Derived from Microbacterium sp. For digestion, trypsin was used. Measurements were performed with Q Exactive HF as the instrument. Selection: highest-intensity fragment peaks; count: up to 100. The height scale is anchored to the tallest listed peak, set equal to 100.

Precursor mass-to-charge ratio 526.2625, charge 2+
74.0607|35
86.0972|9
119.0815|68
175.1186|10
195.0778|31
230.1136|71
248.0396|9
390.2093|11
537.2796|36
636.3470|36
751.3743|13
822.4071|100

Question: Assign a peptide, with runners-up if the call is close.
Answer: TQADVFGSAR - 0.99

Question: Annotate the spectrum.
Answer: 822.4071: y8 | 230.1136: b2 | 537.2796: y5 | 636.3470: y6 | 74.0607: a1 | 751.3743: y7 | 390.2093: y4 | 175.1186: y1

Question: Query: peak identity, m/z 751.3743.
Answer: Assignment for m/z 751.3743: y7, i.e. the last 7 residues (DVFGSAR), charge 1+.

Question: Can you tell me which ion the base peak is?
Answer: At m/z 822.4071 the ion is y8, which denotes the last 8 residues (ADVFGSAR), charge 1+.

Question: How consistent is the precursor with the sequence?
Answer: Calculation gives m/z 526.2620, hence an error of +1.0 ppm.

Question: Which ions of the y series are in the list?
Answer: y1, y4, y5, y6, y7 and y8.